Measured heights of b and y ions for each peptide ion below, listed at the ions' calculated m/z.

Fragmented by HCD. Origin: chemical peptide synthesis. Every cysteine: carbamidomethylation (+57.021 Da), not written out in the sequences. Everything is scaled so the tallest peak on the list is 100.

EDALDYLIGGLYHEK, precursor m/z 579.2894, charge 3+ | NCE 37
147.113 (rel. int. 4.0) y1
245.077 (rel. int. 16.0) b2
276.155 (rel. int. 11.0) y2
316.114 (rel. int. 11.0) b3
345.184 (rel. int. 2.0) y5 2+
373.695 (rel. int. 4.0) y6 2+
402.206 (rel. int. 9.0) y7 2+
413.214 (rel. int. 56.0) y3
429.198 (rel. int. 3.0) b4
458.748 (rel. int. 6.0) y8 2+
515.290 (rel. int. 2.0) y9 2+
544.225 (rel. int. 7.0) b5
576.278 (rel. int. 25.0) y4
707.288 (rel. int. 7.0) b6
746.383 (rel. int. 17.0) y6
803.405 (rel. int. 100.0) y7
820.372 (rel. int. 2.0) b7
916.489 (rel. int. 41.0) y8
1029.573 (rel. int. 9.0) y9
1192.636 (rel. int. 1.0) y10
1307.663 (rel. int. 1.0) y11

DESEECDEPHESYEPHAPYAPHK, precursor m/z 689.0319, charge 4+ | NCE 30
147.113 (rel. int. 9.0) y1
245.077 (rel. int. 100.0) b2
284.172 (rel. int. 4.0) y2
332.109 (rel. int. 14.0) b3
356.692 (rel. int. 7.0) y6 2+
381.224 (rel. int. 31.0) y3
452.262 (rel. int. 7.0) y4
460.741 (rel. int. 8.0) y8 2+
461.151 (rel. int. 2.0) b4
509.267 (rel. int. 63.0) y9 2+
554.927 (rel. int. 8.0) y14 3+
587.278 (rel. int. 18.0) y15 3+
655.320 (rel. int. 3.0) y11 2+
668.634 (rel. int. 3.0) y17 3+
698.836 (rel. int. 9.0) y12 2+
712.378 (rel. int. 82.0) y6
721.978 (rel. int. 34.0) y18 3+
750.225 (rel. int. 4.0) b6
763.357 (rel. int. 10.0) y13 2+
764.992 (rel. int. 41.0) y19 3+
783.415 (rel. int. 32.0) y7
808.006 (rel. int. 16.0) y20 3+
831.887 (rel. int. 12.0) y14 2+
837.017 (rel. int. 63.0) y21 3+
880.413 (rel. int. 52.0) y15 2+
920.474 (rel. int. 3.0) y8
944.934 (rel. int. 3.0) y16 2+
1002.448 (rel. int. 13.0) y17 2+
1017.526 (rel. int. 15.0) y9
1082.463 (rel. int. 8.0) y18 2+
1146.984 (rel. int. 6.0) y19 2+

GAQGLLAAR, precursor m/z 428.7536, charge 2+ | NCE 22
129.066 (rel. int. 18.0) b2
175.119 (rel. int. 4.0) y1
246.156 (rel. int. 11.0) y2
257.124 (rel. int. 16.0) b3
314.146 (rel. int. 10.0) b4
317.193 (rel. int. 33.0) y3
364.724 (rel. int. 46.0) y7 2+
400.243 (rel. int. 4.0) y8 2+
427.230 (rel. int. 12.0) b5
430.277 (rel. int. 53.0) y4
540.314 (rel. int. 5.0) b6
543.361 (rel. int. 18.0) y5
600.383 (rel. int. 100.0) y6
611.351 (rel. int. 2.0) b7
728.441 (rel. int. 15.0) y7

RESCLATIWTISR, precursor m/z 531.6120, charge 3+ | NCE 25
175.119 (rel. int. 9.0) y1
262.151 (rel. int. 5.0) y2
331.685 (rel. int. 12.0) y5 2+
359.171 (rel. int. 8.0) b6 2+
375.235 (rel. int. 19.0) y3
388.227 (rel. int. 3.0) y6 2+
409.695 (rel. int. 16.0) b7 2+
466.237 (rel. int. 4.0) b8 2+
476.283 (rel. int. 45.0) y4
533.214 (rel. int. 17.0) b4
559.277 (rel. int. 3.0) b9 2+
646.298 (rel. int. 21.0) b5
662.362 (rel. int. 100.0) y5
717.335 (rel. int. 19.0) b6
775.446 (rel. int. 14.0) y6
818.383 (rel. int. 33.0) b7
876.494 (rel. int. 16.0) y7
931.467 (rel. int. 17.0) b8
947.531 (rel. int. 4.0) y8

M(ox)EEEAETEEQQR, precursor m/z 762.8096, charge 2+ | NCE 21
175.119 (rel. int. 22.7) y1
277.085 (rel. int. 65.1) b2
303.178 (rel. int. 24.2) y2
406.128 (rel. int. 57.6) b3
431.236 (rel. int. 33.3) y3
535.170 (rel. int. 54.5) b4
560.279 (rel. int. 56.1) y4
606.208 (rel. int. 53.0) b5
624.771 (rel. int. 9.1) y10 2+
689.321 (rel. int. 53.0) y5
735.250 (rel. int. 63.6) b6
790.369 (rel. int. 100.0) y6
836.298 (rel. int. 27.3) b7
919.412 (rel. int. 100.0) y7
965.340 (rel. int. 24.2) b8
990.449 (rel. int. 84.9) y8
1094.383 (rel. int. 16.7) b9
1119.491 (rel. int. 60.6) y9
1222.442 (rel. int. 9.1) b10
1248.534 (rel. int. 62.1) y10
1350.500 (rel. int. 18.2) b11
1377.576 (rel. int. 9.1) y11

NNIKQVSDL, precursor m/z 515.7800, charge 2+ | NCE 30
132.102 (rel. int. 100.0) y1
229.093 (rel. int. 94.0) b2
247.129 (rel. int. 77.0) y2
334.161 (rel. int. 16.0) y3
342.177 (rel. int. 45.0) b3
450.233 (rel. int. 12.0) b8 2+
470.272 (rel. int. 8.0) b4
598.331 (rel. int. 29.0) b5
689.383 (rel. int. 75.0) y6
697.399 (rel. int. 36.0) b6
784.431 (rel. int. 20.0) b7
802.467 (rel. int. 38.0) y7
899.458 (rel. int. 45.0) b8

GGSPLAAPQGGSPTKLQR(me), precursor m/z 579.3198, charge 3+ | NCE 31
189.135 (rel. int. 2.0) y1
202.082 (rel. int. 3.0) b3
299.135 (rel. int. 2.0) b4
317.193 (rel. int. 1.0) y2
378.740 (rel. int. 5.0) y6 2+
412.219 (rel. int. 2.0) b5
430.277 (rel. int. 2.0) y3
479.277 (rel. int. 3.0) y9 2+
483.256 (rel. int. 2.0) b6
543.307 (rel. int. 4.0) y10 2+
554.293 (rel. int. 2.0) b7
558.372 (rel. int. 2.0) y4
591.833 (rel. int. 100.0) y11 2+
627.352 (rel. int. 32.0) y12 2+
659.420 (rel. int. 1.0) y5
662.870 (rel. int. 48.0) y13 2+
719.412 (rel. int. 18.0) y14 2+
756.473 (rel. int. 9.0) y6
767.939 (rel. int. 11.0) y15 2+
843.505 (rel. int. 2.0) y7
900.526 (rel. int. 3.0) y8
957.548 (rel. int. 12.0) y9
1085.606 (rel. int. 3.0) y10
1182.659 (rel. int. 5.0) y11

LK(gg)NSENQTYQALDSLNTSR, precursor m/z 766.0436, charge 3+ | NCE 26
175.119 (rel. int. 4.0) y1
262.151 (rel. int. 5.0) y2
356.229 (rel. int. 10.0) b2
363.199 (rel. int. 7.0) y3
400.698 (rel. int. 3.0) b6 2+
453.238 (rel. int. 3.0) y8 2+
464.728 (rel. int. 8.0) b7 2+
470.272 (rel. int. 7.0) b3
477.242 (rel. int. 27.0) y4
515.252 (rel. int. 16.0) b8 2+
552.786 (rel. int. 6.0) y10 2+
557.304 (rel. int. 2.0) b4
590.326 (rel. int. 16.0) y5
596.783 (rel. int. 9.0) b9 2+
634.318 (rel. int. 5.0) y11 2+
660.813 (rel. int. 15.0) b10 2+
677.358 (rel. int. 47.0) y6
684.841 (rel. int. 1.0) y12 2+
686.347 (rel. int. 11.0) b5
696.331 (rel. int. 33.0) b11 2+
752.873 (rel. int. 4.0) b12 2+
792.385 (rel. int. 100.0) y7
800.390 (rel. int. 8.0) b6
810.387 (rel. int. 2.0) b13 2+
853.903 (rel. int. 2.0) b14 2+
905.469 (rel. int. 72.0) y8
910.445 (rel. int. 2.0) b15 2+
928.448 (rel. int. 15.0) b7
976.506 (rel. int. 74.0) y9
1029.496 (rel. int. 21.0) b8
1104.564 (rel. int. 43.0) y10
1192.559 (rel. int. 13.0) b9
1267.628 (rel. int. 16.0) y11
1320.618 (rel. int. 3.0) b10
1368.675 (rel. int. 4.0) y12
1391.655 (rel. int. 4.0) b11

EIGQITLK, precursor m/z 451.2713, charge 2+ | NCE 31
147.113 (rel. int. 25.0) y1
243.134 (rel. int. 5.0) b2
260.197 (rel. int. 20.0) y2
301.697 (rel. int. 2.0) y5 2+
361.245 (rel. int. 36.0) y3
474.329 (rel. int. 44.0) y4
602.387 (rel. int. 5.0) y5
659.409 (rel. int. 100.0) y6
772.493 (rel. int. 3.0) y7

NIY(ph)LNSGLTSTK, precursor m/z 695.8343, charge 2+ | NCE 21
147.113 (rel. int. 3.0) y1
228.134 (rel. int. 49.0) b2
248.160 (rel. int. 3.0) y2
335.193 (rel. int. 9.0) y3
436.240 (rel. int. 13.0) y4
471.164 (rel. int. 27.0) b3
549.324 (rel. int. 2.0) y5
582.271 (rel. int. 3.0) y10 2+
584.248 (rel. int. 16.0) b4
606.346 (rel. int. 9.0) y6
638.813 (rel. int. 20.0) y11 2+
693.378 (rel. int. 14.0) y7
698.291 (rel. int. 7.0) b5
785.323 (rel. int. 5.0) b6
807.421 (rel. int. 24.0) y8
842.344 (rel. int. 1.0) b7
920.505 (rel. int. 29.0) y9
955.428 (rel. int. 5.0) b8
1056.476 (rel. int. 3.0) b9
1163.534 (rel. int. 100.0) y10